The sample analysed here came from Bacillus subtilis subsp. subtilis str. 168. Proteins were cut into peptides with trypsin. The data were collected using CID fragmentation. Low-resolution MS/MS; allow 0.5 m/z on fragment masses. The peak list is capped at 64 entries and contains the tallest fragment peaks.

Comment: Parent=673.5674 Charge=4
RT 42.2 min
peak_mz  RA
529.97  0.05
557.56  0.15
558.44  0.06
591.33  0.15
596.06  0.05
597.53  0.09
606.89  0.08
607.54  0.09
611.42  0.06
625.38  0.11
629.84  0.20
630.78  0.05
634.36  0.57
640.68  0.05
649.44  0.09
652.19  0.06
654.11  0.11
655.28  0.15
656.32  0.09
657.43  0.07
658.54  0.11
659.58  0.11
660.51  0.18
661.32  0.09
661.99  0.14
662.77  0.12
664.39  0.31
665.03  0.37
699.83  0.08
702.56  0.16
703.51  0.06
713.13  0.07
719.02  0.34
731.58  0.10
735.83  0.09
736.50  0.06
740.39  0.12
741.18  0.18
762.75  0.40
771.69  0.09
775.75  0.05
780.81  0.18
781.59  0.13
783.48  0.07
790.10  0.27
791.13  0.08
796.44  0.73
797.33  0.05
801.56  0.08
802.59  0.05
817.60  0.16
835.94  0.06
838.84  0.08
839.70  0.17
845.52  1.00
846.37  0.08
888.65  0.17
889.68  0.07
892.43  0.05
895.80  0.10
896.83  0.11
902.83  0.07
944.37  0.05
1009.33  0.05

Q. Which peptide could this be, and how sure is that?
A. {"GTFTMHMDHYEEVPKSVAEEIIK": "99%"}

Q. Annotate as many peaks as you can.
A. y10^2 557.56 | y11^2 606.89 | b17^3 664.39 | y6 702.56 | y6 isotope 703.51 | y18^3 719.02 | y13^2 735.83 | b12^2 740.39 | y19^3 762.75 | y7-H2O 783.48 | b13^2 790.10 | y20^3 796.44 | y7 801.56 | y14^2 817.60 | y21^3 845.52 | y8 888.65 | y8 isotope 889.68